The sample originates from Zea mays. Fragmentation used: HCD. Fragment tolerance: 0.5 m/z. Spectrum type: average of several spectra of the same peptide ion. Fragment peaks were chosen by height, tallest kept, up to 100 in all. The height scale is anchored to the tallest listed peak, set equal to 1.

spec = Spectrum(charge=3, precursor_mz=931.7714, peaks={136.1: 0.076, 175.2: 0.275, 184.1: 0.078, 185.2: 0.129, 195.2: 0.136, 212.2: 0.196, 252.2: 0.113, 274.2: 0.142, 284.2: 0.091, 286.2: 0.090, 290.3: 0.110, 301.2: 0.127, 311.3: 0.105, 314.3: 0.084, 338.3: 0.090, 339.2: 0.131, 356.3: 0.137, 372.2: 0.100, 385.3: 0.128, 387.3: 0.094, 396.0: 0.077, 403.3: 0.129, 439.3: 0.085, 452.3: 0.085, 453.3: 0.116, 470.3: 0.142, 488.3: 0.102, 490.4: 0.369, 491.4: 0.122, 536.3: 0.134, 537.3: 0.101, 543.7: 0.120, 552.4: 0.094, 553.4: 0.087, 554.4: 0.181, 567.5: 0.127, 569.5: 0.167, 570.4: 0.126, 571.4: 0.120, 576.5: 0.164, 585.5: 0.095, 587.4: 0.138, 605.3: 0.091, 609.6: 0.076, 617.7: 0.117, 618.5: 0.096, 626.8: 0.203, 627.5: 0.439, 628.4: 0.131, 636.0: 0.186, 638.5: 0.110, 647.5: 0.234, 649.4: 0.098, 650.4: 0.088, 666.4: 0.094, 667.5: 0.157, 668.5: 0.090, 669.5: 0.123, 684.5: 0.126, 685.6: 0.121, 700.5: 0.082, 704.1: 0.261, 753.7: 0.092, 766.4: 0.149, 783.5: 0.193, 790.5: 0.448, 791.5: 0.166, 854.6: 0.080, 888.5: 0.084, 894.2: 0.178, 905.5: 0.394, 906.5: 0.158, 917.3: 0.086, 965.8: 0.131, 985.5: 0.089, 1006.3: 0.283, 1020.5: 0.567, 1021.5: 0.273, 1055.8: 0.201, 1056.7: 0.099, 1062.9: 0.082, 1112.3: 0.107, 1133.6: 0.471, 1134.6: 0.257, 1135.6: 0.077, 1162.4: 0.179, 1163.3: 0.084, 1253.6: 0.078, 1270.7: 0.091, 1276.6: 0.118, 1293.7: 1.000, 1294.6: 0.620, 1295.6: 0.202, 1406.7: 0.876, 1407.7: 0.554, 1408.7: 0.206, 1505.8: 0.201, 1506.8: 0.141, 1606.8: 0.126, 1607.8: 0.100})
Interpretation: NPGSNTLVSDTTTVIC[Carbamidomethyl]LDDYHSLDR [0.99]
Mods: carbamidomethylation on C16; Monoisotopic mass: 2792.2923 Da; Explained intensity: 68%; Cleavages seen: 22 of 24
Labelled peaks: 136.1 is Imm-Y, 175.2 is y1, 184.1 is a2, 195.2 is b2-NH3, 212.2 is b2, 290.3 is y2, 314.3 is y5^2, 339.2 is b4-NH3, 356.3 is b4, 385.3 is y3-H2O, 396.0 is y6^2, 403.3 is y3, 452.3 is b5-H2O, 453.3 is b5-NH3 or y7^2, 470.3 is b5, 490.4 is y4, 491.4 is y4 iso1, 567.5 is y9^2, 585.5 is b12-H2O^2, 627.5 is y5, 628.4 is y5 iso1, 647.5 is y10^2, 666.4 is b7-H2O, 684.5 is b7, 704.1 is y11^2 or y18^3, 753.7 is y12^2, 766.4 is b8-NH3, 783.5 is b8, 790.5 is y6, 791.5 is y6 iso1, 854.6 is y14^2, 888.5 is y7-NH3, 894.2 is y24^3, 905.5 is y7, 906.5 is y7 iso1, 985.5 is b10, 1006.3 is y17^2, 1020.5 is y8, 1021.5 is y8 iso1, 1055.8 is y18^2, 1112.3 is y19^2, 1133.6 is y9, 1134.6 is y9 iso1, 1270.7 is b13-H2O, 1276.6 is y10-NH3, 1293.7 is y10, 1294.6 is y10 iso1, 1406.7 is y11, 1407.7 is y11 iso1, 1505.8 is y12, 1506.8 is y12 iso1, 1606.8 is y13, 1607.8 is y13 iso1